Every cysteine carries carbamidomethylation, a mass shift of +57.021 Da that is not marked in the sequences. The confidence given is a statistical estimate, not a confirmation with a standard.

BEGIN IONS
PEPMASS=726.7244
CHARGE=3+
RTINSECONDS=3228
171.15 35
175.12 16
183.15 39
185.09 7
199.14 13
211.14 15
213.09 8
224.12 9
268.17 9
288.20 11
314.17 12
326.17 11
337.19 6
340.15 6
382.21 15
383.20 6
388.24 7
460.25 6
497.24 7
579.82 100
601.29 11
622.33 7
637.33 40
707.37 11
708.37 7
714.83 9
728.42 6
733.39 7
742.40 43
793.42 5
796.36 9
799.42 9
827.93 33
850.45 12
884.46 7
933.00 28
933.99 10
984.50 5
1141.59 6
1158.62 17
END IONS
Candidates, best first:
  VVDPLGNPIDGLGEIATEGRR (secure, 99%)
Mass error: +3.4 ppm | Intensity explained: 78% | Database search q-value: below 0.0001 | Protein: ATP synthase subunit alpha (atpA, A0ABY6IC07) | Position in protein: 111-131 | Organism: Streptomyces peucetius | Precursor neutral mass: 2177.151 Da
Fragment assignments:
y_11++	579.82
y_14++	742.40
y_12++	637.33
int(PL-CO)	183.15
a_2	171.15
y_16++	827.93
y_18++	933.00
y_11	1158.62
y_1	175.12
int(PL)	211.14
int(PLGN)	382.21
b_2	199.14
b_3	314.17
int(DPL)	326.17
y_15++	799.42
int(PLG)	268.17
int(DP)	213.09
y_3	388.24
y_17++	884.46
int(DP-CO)	185.09
y_18+++	622.33
y_14-H2O++	733.39
y_11-NH3	1141.59

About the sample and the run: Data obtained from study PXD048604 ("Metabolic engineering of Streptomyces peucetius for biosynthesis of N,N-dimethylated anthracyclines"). This sample is of Streptomyces peucetius subsp. caesius origin. The protein sample was treated with trypsin for digestion. MS/MS on Q Exactive HF, fragmentation by HCD.